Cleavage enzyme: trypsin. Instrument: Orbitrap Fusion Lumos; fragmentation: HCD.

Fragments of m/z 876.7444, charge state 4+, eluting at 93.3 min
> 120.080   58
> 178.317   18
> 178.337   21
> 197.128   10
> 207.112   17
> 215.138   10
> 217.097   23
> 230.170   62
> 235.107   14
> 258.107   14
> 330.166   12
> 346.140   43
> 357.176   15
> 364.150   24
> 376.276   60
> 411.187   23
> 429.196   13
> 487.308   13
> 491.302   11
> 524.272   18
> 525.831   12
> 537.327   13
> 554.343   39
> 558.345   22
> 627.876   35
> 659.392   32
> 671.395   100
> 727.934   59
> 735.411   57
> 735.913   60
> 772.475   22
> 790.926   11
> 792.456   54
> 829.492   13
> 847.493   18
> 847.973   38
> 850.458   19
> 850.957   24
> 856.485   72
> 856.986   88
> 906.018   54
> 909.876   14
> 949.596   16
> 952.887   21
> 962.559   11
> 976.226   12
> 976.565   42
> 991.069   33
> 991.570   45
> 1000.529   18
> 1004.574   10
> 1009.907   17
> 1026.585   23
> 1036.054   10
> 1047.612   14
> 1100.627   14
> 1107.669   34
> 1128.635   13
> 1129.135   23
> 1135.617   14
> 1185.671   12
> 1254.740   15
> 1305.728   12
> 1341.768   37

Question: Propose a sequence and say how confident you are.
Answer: FSELTAEK[+229.1629]LGFAGLVQEISFGTTK[+229.1629]DK[+229.1629]
Posterior probability: 99%

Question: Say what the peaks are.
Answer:
mz,ion
671.395,y_8^2+
856.986,y_11^2+ isotope
856.485,y_11^2+
230.170,cleaved tag
376.276,y_1
727.934,y_9^2+
120.080,Imm-F
906.018,y_12^2+
792.456,y_10^2+
991.570,y_14^2+ isotope
346.140,b_3-18
976.565,y_21^3+ isotope
554.343,y_6^2+
847.973,y_11-17^2+
1341.768,y_8
627.876,y_7^2+
1107.669,y_6
991.069,y_14^2+
659.392,int. TAEK[+229.1629]
364.150,b_3
217.097,b_2-18
1026.585,y_15^2+
1129.135,y_17^2+ isotope
558.345,int. AEK[+229.1629]
207.112,a_2
1009.907,y_22^3+
357.176,int. VQE
1254.740,y_7
258.107,int. QE
1135.617,b_8
235.107,b_2
1047.612,y_23^3+
487.308,int. EK[+229.1629]
1128.635,y_17^2+
976.226,y_21^3+
525.831,y_5^2+
330.166,int. SEL
1305.728,b_10
790.926,b_13^2+
491.302,y_2
962.559,y_13^2+
215.138,int. LT
197.128,int. LT-18

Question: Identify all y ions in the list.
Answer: y1, y2, y5, y6, y7, y8, y9, y10, y11, y12, y13, y14, y15, y17, y21, y22 and y23.

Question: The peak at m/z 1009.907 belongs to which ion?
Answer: Peak m/z 1009.907 -> y_22^3+: the last 22 residues (TAEKLGFAGLVQEISFGTTKDK), charge 3+.

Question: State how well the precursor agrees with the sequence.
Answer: The calculated value is m/z 876.7456, and the resulting error is -1.3 ppm.